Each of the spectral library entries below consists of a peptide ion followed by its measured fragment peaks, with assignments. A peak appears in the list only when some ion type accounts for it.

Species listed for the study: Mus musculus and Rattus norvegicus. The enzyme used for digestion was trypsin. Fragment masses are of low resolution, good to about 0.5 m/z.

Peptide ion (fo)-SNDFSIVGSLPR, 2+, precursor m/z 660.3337
272.10	23	y2
327.09	6	b3-H2O
345.10	9	b3
385.27	26	y3
464.24	7	a4
472.29	30	y4
492.22	15	b4
511.31	11	y5-H2O
529.29	100	y5
530.26	4	y5 iso1
551.29	5	a5
561.18	16	b5-H2O
579.22	13	b5
610.46	8	y6-H2O
628.39	76	y6
674.27	40	b6-H2O
692.27	16	b6
741.37	21	y7
742.47	3	y7 iso1
791.31	51	b7
792.12	8	b7 iso1
828.47	31	y8
830.47	6	b8-H2O
848.41	12	b8
935.37	15	b9
975.61	8	y9
1030.47	30	b10-H2O
1048.50	8	b10
Probability: 0.90